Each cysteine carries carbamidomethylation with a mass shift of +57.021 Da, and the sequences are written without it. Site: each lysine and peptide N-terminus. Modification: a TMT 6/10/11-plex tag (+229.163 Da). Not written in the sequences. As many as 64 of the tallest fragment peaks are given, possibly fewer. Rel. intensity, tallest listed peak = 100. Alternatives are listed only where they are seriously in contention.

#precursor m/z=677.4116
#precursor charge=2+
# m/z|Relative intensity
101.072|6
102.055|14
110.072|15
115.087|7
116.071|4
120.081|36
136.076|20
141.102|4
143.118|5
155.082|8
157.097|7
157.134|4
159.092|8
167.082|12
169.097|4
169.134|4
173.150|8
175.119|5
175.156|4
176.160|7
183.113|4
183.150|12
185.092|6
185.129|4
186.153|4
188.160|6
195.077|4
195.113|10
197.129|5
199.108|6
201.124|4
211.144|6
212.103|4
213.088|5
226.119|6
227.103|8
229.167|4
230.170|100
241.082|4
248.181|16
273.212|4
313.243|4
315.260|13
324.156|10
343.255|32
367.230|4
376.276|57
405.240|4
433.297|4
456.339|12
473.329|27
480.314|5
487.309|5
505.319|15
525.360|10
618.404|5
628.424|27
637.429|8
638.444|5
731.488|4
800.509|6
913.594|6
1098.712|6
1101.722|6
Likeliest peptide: LLS[+79.9663]LLEK
Probability: 60%
Other candidates: LIS[+79.9663]LIEK (prob. 35%)
Mass alone cannot separate the I and L versions.
Neutral mass: 1352.809 Da
Assignments (first sequence):
ion	m/z
whole tag	230.170
y1	376.276
b1	343.255
prec-H3PO4^2	628.424
y2	505.319
Imm-E	102.055
a1	315.260
b2	456.339
b3-H3PO4	525.360
y5-H3PO4	800.509
y6-H3PO4	913.594
y3	618.404
y2-H2O	487.309
b4-H3PO4	638.444
y4	731.488

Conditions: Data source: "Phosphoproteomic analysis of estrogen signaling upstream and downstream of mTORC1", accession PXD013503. Sample from Homo sapiens. Sample details: strain: MCF-7; material: cells; mixed conditions: estrogen; estrogen plus rapamycin. Instrument for these spectra: Q Exactive.